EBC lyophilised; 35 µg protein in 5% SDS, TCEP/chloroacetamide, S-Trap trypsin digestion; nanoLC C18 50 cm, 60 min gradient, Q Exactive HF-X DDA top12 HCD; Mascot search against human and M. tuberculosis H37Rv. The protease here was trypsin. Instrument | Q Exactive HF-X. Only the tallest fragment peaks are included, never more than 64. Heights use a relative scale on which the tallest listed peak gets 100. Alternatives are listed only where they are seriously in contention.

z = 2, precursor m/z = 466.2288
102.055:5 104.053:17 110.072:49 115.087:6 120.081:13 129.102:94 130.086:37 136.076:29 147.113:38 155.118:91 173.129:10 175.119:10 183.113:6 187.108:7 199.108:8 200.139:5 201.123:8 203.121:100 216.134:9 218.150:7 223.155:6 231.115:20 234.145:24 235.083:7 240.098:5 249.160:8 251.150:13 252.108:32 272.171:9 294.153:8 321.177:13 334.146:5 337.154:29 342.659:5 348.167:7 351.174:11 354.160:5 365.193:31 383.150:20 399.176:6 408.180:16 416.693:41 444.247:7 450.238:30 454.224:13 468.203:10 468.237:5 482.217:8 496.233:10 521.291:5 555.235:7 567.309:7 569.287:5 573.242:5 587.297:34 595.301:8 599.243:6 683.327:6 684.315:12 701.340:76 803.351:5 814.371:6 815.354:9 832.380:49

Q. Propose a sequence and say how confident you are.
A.
#1 VMNHICSK 99%

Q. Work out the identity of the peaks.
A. 104.053: immonium M, 110.072: immonium H, 129.102: y(1)-H2O, 130.086: y(1)-NH3, 147.113: y(1), 203.121: a(2), 216.134: y(2)-H2O, 223.155: int HI-CO, 231.115: b(2), 234.145: y(2), 251.150: int HI, 252.108: int NH, 294.153: y(5)^2, 337.154: y(3), 342.659: y(6)-NH3^2, 351.174: y(6)^2, 354.160: int HIC, 365.193: int NHI, 383.150: int MNH, 408.180: y(7)-NH3^2, 416.693: y(7)^2, 450.238: y(4), 454.224: a(4), 468.203: int NHIC, 482.217: b(4), 496.233: int MNHI, 567.309: a(5), 569.287: y(5)-H2O, 587.297: y(5), 595.301: b(5), 683.327: y(6)-H2O, 684.315: y(6)-NH3, 701.340: y(6), 814.371: y(7)-H2O, 815.354: y(7)-NH3, 832.380: y(7)

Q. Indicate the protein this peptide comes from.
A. Afamin (AFM, P43652, Homo sapiens), residues 284 to 291.

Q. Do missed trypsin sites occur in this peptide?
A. None present.